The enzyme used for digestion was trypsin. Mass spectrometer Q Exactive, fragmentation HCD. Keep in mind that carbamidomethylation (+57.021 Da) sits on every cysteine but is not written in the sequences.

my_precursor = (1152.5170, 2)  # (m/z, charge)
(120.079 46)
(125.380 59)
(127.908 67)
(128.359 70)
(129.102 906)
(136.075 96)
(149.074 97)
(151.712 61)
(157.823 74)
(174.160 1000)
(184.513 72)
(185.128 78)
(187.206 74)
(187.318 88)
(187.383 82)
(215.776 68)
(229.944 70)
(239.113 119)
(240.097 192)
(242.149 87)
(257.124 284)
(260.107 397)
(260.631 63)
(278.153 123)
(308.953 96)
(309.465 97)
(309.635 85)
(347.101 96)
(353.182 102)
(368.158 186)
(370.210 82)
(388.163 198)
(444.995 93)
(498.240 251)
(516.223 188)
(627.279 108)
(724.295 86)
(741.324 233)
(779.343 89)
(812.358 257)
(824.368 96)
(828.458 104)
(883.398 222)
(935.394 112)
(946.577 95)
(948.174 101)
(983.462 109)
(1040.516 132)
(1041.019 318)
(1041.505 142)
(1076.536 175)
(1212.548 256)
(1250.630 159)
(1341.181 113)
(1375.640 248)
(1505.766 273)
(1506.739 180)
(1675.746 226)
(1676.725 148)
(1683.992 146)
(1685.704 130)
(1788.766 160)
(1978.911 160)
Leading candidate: MQQQLGDQYSELAANEGYMK
Chance of being right: 0.99
Theoretical neutral mass: 2303.0198 Da
Precursor neutral mass: 2303.019 Da
Stretches of unproven order: M1-Q2, G6-Q8, S10-L12, G17-Y18, M19-K20
Annotated peaks: y2 = 278.15, y4 = 498.24, y5 = 627.28, y6 = 741.32, y7 = 812.36, y8 = 883.40, y11 = 1212.55, y12 = 1375.64, y15 = 1675.75, b2 = 260.11, b3 = 388.16, b4 = 516.22, y1-H2O = 129.10, y6-NH3 = 724.30, b16-H2O = 1788.77, internal-AAN = 257.12, internal-QQL = 370.21, imm(Y) = 136.08